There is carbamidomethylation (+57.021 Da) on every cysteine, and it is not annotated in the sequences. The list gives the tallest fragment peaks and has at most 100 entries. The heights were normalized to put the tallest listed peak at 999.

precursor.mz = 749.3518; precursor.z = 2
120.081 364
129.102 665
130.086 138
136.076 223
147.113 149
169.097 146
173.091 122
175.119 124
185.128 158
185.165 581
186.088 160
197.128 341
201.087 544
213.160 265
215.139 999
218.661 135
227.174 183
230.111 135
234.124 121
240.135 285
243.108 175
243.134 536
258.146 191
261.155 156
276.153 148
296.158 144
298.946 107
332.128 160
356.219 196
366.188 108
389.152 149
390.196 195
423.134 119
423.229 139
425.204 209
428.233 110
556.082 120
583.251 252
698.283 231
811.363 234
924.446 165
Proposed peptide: ELAEMLLDCFEK, high
Modifications: only the fixed ones
Chemical formula: C65H104N14O22S2
Calculated mass: 1496.6891 Da
Error: -0.0 ppm
Backbone bonds with an ion: 8 of 11
Protein: Bifunctional polymyxin resistance protein ArnA (arnA, B4ETL7)
Neutral mass: 1496.689 Da
Peak assignments: 120.081 imm. F, 129.102 y1-H2O, 130.086 y1-NH3, 147.113 y1, 173.091 AE-CO internal, 185.128 LA internal, 201.087 AE internal, 215.139 a2, 227.174 LL internal, 243.134 b2, 258.146 y2-H2O, 276.153 y2, 296.158 b3-H2O, 332.128 AEM internal, 423.134 DCF internal, 423.229 y3, 425.204 b4-H2O, 583.251 y4, 698.283 y5, 811.363 y6, 924.446 y7

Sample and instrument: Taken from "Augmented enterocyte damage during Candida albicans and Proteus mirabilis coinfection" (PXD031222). The study's record names Candida albicans and Proteus mirabilis HI4320. Sample details: strain: HI4320; medium: KBM cell culture medium; treatment: none (unconditioned medium); time: 5 h. Peptides were generated by digestion with trypsin. Instrument = Q Exactive HF.